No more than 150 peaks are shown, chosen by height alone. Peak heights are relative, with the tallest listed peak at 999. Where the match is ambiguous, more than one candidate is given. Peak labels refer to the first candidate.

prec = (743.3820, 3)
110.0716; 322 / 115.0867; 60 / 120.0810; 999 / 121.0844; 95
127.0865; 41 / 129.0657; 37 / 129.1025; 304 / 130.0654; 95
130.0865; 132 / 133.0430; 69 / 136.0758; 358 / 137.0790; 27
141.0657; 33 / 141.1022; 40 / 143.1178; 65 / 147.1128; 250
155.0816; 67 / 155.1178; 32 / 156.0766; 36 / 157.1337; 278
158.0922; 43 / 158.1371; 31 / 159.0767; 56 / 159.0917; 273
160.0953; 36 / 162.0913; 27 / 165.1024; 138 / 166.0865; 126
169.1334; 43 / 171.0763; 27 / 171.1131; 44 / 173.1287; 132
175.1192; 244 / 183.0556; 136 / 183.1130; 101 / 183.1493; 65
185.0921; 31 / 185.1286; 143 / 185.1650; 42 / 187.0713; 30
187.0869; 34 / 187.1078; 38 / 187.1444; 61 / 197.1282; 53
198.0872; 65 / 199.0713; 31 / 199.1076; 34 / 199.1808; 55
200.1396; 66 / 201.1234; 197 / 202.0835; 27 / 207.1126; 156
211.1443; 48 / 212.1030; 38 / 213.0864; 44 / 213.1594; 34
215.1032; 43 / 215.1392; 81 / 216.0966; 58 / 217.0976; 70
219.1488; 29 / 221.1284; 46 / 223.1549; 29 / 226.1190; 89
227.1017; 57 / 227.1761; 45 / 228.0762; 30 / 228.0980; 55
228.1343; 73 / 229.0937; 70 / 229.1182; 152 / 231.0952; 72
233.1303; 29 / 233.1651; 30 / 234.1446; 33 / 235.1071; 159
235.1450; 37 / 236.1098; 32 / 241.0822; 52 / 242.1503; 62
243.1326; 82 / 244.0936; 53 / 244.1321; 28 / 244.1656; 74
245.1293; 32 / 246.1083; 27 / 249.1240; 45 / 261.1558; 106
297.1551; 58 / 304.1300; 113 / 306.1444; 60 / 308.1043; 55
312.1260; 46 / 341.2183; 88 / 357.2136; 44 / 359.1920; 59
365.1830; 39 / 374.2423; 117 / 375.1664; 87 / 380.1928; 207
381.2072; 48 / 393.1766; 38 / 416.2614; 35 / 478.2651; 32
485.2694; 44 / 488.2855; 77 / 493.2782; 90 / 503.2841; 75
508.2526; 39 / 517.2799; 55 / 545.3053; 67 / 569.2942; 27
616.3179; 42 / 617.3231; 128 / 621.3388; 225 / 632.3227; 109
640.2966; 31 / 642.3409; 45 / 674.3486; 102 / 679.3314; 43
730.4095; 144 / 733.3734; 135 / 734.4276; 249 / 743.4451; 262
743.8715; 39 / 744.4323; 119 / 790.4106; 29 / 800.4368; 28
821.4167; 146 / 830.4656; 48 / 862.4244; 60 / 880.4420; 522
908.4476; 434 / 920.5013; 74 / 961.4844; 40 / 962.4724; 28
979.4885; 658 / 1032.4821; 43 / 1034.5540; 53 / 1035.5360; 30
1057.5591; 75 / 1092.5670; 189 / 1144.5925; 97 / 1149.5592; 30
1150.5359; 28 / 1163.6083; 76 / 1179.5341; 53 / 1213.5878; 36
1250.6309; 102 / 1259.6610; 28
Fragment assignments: 147.1128 = y1; 374.2423 = y3; 503.2841 = y4; 632.3227 = y5; 733.3734 = y6; 880.4420 = y7; 243.1326 = b2; 380.1928 = b3; 493.2782 = b4; 621.3388 = b5; 734.4276 = b6; 920.5013 = b7; 1034.5540 = b8; 129.1025 = y1-H2O; 130.0865 = y1-NH3; 357.2136 = y3-NH3; 485.2694 = y4-H2O; 862.4244 = y7-H2O; 962.4724 = y8-NH3; 616.3179 = b10-H2O++; 790.4106 = b13-NH3++; 215.1392 = a2; 508.2526 = int(EHIQ); 110.0716 = imm. H; 120.0810 = imm. F; 159.0917 = imm. W; 121.0844 = imm. F M+1; 160.0953 = imm. W M+1
Candidates, best first:
  IEHIQIWNNTVFTEENLK (0.99)
Modifications: none; Precursor error: -1.4 ppm; Bond coverage: 13 of 17; Source protein: F-box/LRR-repeat protein 7 isoform X1 (LOC118269629, A0A9R0EDZ5); Residues whose order the peaks leave open: I1-E2, N9-V11, N16-L17

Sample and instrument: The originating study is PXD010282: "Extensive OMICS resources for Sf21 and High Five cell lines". Species in the dataset: Spodoptera frugiperda and Trichoplusia ni. Sample conditions: strain: Sf21; material: cells; extract: tryptic peptides, high pH reversed-phase prefractionated; method: MaxQuant Andromeda peak list, HCD FTMS. The protein sample was treated with trypsin for digestion. Peaks come from MaxQuant's processed lists, in which most multiply charged fragments are given as 1+.